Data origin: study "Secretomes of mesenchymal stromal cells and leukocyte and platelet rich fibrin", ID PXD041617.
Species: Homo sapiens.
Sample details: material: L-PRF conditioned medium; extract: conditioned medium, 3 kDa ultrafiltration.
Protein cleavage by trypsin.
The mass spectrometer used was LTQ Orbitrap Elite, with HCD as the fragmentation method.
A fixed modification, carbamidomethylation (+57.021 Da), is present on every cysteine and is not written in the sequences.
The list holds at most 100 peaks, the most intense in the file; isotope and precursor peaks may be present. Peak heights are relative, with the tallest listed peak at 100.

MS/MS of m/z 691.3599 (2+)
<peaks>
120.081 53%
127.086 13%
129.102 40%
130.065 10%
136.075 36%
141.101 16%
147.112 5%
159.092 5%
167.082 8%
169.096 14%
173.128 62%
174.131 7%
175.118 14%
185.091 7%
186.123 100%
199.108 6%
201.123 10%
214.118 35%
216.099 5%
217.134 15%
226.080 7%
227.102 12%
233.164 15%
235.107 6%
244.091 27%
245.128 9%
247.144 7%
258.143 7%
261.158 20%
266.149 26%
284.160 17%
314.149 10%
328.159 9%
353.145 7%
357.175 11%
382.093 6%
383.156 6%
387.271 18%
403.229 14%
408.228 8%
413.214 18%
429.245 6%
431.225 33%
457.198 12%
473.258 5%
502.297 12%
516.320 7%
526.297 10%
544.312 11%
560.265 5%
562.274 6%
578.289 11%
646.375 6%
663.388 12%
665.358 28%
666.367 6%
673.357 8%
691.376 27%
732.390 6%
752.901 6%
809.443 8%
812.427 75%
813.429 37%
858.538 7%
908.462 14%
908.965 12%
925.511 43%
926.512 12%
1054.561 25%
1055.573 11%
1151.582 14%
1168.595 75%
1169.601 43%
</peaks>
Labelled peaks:
175.118	y1
387.271	y3
502.297	y4
665.358	y5
812.427	y6
925.511	y7
1054.561	y8
1168.595	y9
214.118	b2
328.159	b3
457.198	b4
186.123	a2
216.099	int NE-CO
226.080	int NE-H2O
233.164	int IF-CO
244.091	int NE
261.158	int IF
357.175	int NEI
120.081	F immonium
136.075	Y immonium
666.367	y5 iso1
813.429	y6 iso1
926.512	y7 iso1
1055.573	y8 iso1
1169.601	y9 iso1
Proposed sequence: NVNEIFYDLVR
Probability correct: 0.99
Alternative assignments: none in contention
Chemical formula: C63H96N16O19
Monoisotopic mass: 1380.7038 Da
Precursor mass error: +1.1 ppm
Explained intensity: 55%
Precursor neutral mass: 1380.705 Da